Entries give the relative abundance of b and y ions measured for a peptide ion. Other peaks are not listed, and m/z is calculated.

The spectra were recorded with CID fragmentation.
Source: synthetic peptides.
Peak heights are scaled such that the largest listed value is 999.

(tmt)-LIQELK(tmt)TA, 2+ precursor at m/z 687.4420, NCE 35
343.2543  480 <b1>
456.3383  330 <b2>
459.7765  10 <y6^2>
548.3605  230 <y3>
584.3969  230 <b3>
592.3943  999 <b6^2>
642.9182  579 <b7^2>
661.4446  330 <y4>
713.4395  310 <b4>
790.4872  240 <y5>
826.5236  150 <b5>
918.5458  470 <y6>
1031.6299  539 <y7>

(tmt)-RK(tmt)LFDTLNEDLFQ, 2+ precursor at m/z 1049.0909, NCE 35
666.9238  20 <b7^2>
723.9453  80 <b8^2>
743.5292  10 <b2>
765.3414  10 <y6>
788.4666  100 <b9^2>
845.9800  999 <b10^2>
856.6133  20 <b3>
902.5221  300 <b11^2>
976.0563  320 <b12^2>
979.4731  40 <y8>
1003.6817  40 <b4>
1118.7086  320 <b5>
1332.8403  10 <b7>
1690.9529  10 <b10>

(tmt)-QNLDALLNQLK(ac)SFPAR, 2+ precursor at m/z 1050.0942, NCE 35
343.2088  60 <y3>
358.2288  90 <b1>
472.2717  150 <b2>
490.2773  60 <y4>
577.3093  120 <y5>
585.3558  120 <b3>
700.3827  999 <b4>
747.4148  120 <y6>
771.4199  260 <b5>
860.4988  100 <y7>
884.5039  300 <b6>
988.5574  100 <y8>
997.5880  210 <b7>
1102.6003  290 <y9>
1111.6309  100 <b8>
1215.6844  290 <y10>
1239.6895  100 <b9>
1328.7686  170 <y11>
1352.7736  100 <b10>
1399.8057  849 <y12>
1514.8325  190 <y13>
1522.8790  100 <b11>
1609.9111  50 <b12>
1627.9166  70 <y14>
1741.9596  120 <y15>
1756.9795  30 <b13>
1854.0322  20 <b14>
1925.0693  40 <b15>

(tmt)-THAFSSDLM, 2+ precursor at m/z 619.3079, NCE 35
263.1424  20 <y2>
331.2179  30 <b1>
343.6948  30 <b4^2>
378.1693  10 <y3>
387.2108  30 <b5^2>
430.7268  10 <b6^2>
454.2025  30 <y8^2>
465.2014  30 <y4>
468.2768  30 <b2>
488.2403  999 <b7^2>
539.3139  50 <b3>
544.7823  509 <b8^2>
552.2334  20 <y5>
686.3823  70 <b4>
699.3018  20 <y6>
770.3389  20 <y7>
773.4144  30 <b5>
860.4464  20 <b6>
907.3978  20 <y8>
975.4733  60 <b7>
1088.5574  10 <b8>

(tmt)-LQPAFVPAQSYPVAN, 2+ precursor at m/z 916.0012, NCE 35
343.2543  30 <b1>
400.2191  230 <y4>
471.3128  70 <b2>
563.2824  20 <y5>
639.4027  30 <b4>
650.3144  70 <y6>
778.3730  50 <y7>
786.4711  250 <b5>
885.5396  999 <b6>
946.4629  729 <y9>
982.5923  20 <b7>
1045.5312  70 <y10>
1053.6294  40 <b8>
1181.6880  80 <b9>
1192.5997  20 <y11>
1268.7201  40 <b10>
1360.6896  60 <y13>
1431.7833  569 <b11>
1488.7482  20 <y14>